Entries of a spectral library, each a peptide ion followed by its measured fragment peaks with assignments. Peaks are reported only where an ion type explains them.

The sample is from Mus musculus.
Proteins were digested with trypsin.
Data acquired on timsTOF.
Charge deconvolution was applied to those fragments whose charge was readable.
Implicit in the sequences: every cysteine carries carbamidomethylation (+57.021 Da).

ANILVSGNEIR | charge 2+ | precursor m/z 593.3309
1) 84.045 [15] <Imm-E-18>
2) 86.097 [100] <Imm-L/I>
3) 102.055 [8] <Imm-E>
4) 175.119 [14] <y1>
5) 186.087 [56] <b2>
6) 271.175 [8] <a3>
7) 288.203 [6] <y2>
8) 299.172 [28] <b3>
9) 588.311 [7] <y5>
10) 675.342 [30] <y6>
11) 774.411 [36] <y7>
12) 887.495 [25] <y8>
Match confidence: 0.99

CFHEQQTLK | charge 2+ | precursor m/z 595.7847
1) 84.045 [25] <Imm-E-18>
2) 84.081 [55] <Imm-K-17>
3) 86.097 [60] <Imm-L/I>
4) 101.071 [32] <Imm-Q>
5) 110.072 [55] <Imm-H>
6) 120.081 [11] <Imm-F>
7) 129.102 [100] <y1-18>
8) 130.086 [37] <y1-17>
9) 133.043 [12] <a1>
10) 147.113 [67] <y1>
11) 239.114 [12] <internal HE-28>
12) 260.197 [16] <y2>
13) 267.108 [9] <internal HE>
14) 280.111 [52] <a2>
15) 285.135 [13] <internal FH>
16) 445.165 [21] <b3>
17) 702.264 [11] <b5>
18) 746.407 [26] <y6>
19) 883.464 [83] <y7>
20) 913.358 [13] <b7-18>
21) 931.369 [11] <b7>
22) 1030.536 [11] <y8>
Match confidence: 0.99

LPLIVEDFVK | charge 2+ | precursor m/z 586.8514
1) 84.045 [7] <Imm-E-18>
2) 84.081 [8] <Imm-K-17>
3) 86.097 [100] <Imm-L/I>
4) 102.055 [5] <Imm-E>
5) 120.081 [24] <Imm-F>
6) 129.102 [12] <y1-18>
7) 130.087 [6] <y1-17>
8) 147.113 [10] <y1>
9) 183.149 [16] <a2>
10) 199.181 [14] <internal LI-28>
11) 201.124 [16] <internal VE-28>
12) 211.144 [16] <b2>
13) 227.175 [18] <internal LI>
14) 229.118 [9] <internal VE>
15) 324.229 [6] <b3>
16) 342.202 [6] <internal IVE>
17) 736.388 [8] <y6>
18) 849.471 [10] <y7>
19) 962.555 [6] <y8>
20) 1059.606 [6] <y9>
Match confidence: 0.90